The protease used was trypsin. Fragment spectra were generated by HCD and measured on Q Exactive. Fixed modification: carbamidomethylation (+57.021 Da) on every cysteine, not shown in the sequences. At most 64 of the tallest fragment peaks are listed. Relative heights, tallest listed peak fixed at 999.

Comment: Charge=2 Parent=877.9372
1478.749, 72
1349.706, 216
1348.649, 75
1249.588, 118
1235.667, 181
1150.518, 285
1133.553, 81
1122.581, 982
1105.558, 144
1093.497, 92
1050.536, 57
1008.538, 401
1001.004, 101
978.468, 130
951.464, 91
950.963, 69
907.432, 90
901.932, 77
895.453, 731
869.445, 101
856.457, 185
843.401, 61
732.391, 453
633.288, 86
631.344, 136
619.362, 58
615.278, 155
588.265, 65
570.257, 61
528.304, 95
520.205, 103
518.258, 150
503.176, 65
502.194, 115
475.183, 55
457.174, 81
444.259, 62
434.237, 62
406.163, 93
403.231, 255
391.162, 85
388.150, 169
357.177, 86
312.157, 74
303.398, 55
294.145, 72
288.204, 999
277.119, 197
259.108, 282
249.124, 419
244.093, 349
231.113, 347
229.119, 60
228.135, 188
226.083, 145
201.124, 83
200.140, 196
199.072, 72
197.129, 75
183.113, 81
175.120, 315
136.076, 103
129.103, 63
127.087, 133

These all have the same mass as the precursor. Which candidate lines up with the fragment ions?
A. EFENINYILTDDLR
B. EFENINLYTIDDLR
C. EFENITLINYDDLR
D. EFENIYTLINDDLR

B.

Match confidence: almost certain
Marked peaks: 136.08 -> Imm-Y, 175.12 -> y(1), 200.14 -> NI-CO internal, 201.12 -> ID-CO internal, 226.08 -> EN-H2O internal, 228.14 -> NI internal, 229.12 -> ID internal, 244.09 -> EN internal, 249.12 -> a(2), 259.11 -> b(2)-H2O, 277.12 -> b(2), 288.20 -> y(2), 357.18 -> ENI internal, 388.15 -> b(3)-H2O, 391.16 -> FEN internal, 403.23 -> y(3), 406.16 -> b(3), 502.19 -> b(4)-H2O, 503.18 -> b(4)-NH3, 518.26 -> y(4), 520.21 -> b(4), 615.28 -> b(5)-H2O, 631.34 -> y(5), 633.29 -> b(5), 732.39 -> y(6), 895.45 -> y(7), 1008.54 -> y(8), 1105.56 -> y(9)-NH3, 1122.58 -> y(9), 1235.67 -> y(10), 1349.71 -> y(11), 1478.75 -> y(12)